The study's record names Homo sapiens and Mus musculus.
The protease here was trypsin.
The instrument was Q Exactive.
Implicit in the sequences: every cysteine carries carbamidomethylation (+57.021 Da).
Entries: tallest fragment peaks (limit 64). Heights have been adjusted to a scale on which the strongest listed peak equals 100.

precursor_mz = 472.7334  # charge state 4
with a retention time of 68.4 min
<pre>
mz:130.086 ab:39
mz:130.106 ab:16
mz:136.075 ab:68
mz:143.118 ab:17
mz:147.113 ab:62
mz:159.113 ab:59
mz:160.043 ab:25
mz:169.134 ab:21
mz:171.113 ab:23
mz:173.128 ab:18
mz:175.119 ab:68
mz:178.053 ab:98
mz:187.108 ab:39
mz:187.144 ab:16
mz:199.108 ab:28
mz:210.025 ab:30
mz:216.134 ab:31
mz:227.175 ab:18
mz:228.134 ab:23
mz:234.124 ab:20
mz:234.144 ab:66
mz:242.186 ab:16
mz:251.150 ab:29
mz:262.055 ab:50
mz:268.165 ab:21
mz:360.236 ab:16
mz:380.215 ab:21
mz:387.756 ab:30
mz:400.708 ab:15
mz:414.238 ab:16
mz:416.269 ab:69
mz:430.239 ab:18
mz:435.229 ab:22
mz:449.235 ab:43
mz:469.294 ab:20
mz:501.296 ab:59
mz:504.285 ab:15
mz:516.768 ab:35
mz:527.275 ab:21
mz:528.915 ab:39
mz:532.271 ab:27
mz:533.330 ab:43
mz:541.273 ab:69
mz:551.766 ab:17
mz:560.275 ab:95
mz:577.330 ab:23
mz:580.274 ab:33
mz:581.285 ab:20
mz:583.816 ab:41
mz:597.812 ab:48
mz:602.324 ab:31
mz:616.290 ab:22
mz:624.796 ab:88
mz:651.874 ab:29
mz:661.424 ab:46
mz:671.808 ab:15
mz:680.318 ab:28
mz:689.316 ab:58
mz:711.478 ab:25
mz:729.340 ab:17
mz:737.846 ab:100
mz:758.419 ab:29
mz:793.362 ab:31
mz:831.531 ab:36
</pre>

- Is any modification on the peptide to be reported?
  No reportable modification.

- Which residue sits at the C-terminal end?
  Arginine (R).

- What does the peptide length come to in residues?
  Length: 15 residues.

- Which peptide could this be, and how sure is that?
  VSVQPEESYSHWQRR
Certainty: confident, 99%

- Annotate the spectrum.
  175.12 = y1 +R | 435.23 = y6^2+ | 560.28 = y8^2+ +SY | 624.80 = y9^2+ +E | 689.32 = y10^2+ +E | 737.85 = y11^2+ +P | 187.11 = b2 +VS | 414.24 = b4 +VQ | 551.77 = y8-NH3^2+ | 616.29 = y9-NH3^2+ | 680.32 = y10-H2O^2+ | 729.34 = y11-NH3^2+ | 793.36 = y12-NH3^2+ | 268.17 = b3-H2O | 159.11 = a2 | 136.08 = imm Y

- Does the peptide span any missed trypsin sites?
  1 missed, following R14.

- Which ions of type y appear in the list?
  y1, y6, y8, y9, y10 and y11.